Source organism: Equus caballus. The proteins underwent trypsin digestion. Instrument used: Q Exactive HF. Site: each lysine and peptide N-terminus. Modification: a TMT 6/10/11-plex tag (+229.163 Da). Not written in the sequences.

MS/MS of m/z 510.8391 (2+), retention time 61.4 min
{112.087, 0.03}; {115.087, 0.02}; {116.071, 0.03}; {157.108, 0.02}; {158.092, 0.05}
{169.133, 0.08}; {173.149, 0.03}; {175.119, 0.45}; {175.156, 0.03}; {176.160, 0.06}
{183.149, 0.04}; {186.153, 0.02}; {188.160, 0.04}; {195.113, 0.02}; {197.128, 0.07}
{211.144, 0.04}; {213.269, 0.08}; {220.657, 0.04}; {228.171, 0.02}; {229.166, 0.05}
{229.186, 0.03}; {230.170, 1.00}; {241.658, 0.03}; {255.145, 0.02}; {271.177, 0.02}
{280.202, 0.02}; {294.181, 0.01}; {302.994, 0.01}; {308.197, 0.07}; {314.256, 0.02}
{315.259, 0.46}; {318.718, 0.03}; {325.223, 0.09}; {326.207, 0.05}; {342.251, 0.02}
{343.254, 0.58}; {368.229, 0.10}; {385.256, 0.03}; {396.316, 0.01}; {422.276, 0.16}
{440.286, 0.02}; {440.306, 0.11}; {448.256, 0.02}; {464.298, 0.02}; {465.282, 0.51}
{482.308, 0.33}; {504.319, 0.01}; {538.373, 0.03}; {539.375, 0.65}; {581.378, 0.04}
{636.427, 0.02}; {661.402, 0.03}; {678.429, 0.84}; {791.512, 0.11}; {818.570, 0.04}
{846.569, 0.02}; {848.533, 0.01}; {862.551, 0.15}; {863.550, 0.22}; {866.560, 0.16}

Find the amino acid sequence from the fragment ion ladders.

The precursor, m/z 510.8391 with charge state 2+, has neutral mass 1019.664 Da.

Starting from water plus a proton (19.018), the y series reads from the C-terminus:
y1 175.119: +156.101 = R
y3 385.256: +210.137 = a gap, perhaps L/I + P
y4 482.308: +97.052 = P
y5 581.378: +99.070 = V
y6 678.429: +97.051 = P
From the final y ion to the whole peptide (MH+): 342.24 = L/I with the terminal +229.16

The b series is read from the N-terminus and starts from a proton (1.007):
b1 343.254: +342.247 = L/I with the terminal +229.16
b2 440.306: +97.052 = P
b3 539.375: +99.069 = V
b4 636.427: +97.052 = P
b6 846.569: +210.142 = a gap, perhaps L/I + P
Beyond the last b ion, up to the whole peptide (MH+, less water): 156.09 = R

Partial sequence: LPVP<gap 210.142>R. Each L may be isoleucine.

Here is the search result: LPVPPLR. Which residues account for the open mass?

PL accounts for the 210.142 gap (calc. 210.137).
Whole peptide: calculated 1019.669 Da, measured 1019.664.

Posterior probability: 0.99
Annotated peaks: 230.17 tag ion; 678.43 y6; 539.38 b3; 343.25 b1; 465.28 y4-NH3; 315.26 a1; 175.12 y1; 482.31 y4; 440.31 b2; 368.23 y3-NH3; 169.13 int PV-CO; 308.20 int PPL; 197.13 int PV; 158.09 y1-NH3; 211.14 int PL; 581.38 y5; 818.57 a6; 183.15 int PL-CO; 112.09 imm R-NH3; 385.26 y3; 661.40 y6-NH3; 241.66 y4++; 195.11 int PP; 464.30 y4-H2O; 157.11 y1-H2O; 636.43 b4; 271.18 y2-NH3; 846.57 b6; 294.18 int PVP; 504.32 int PVPPL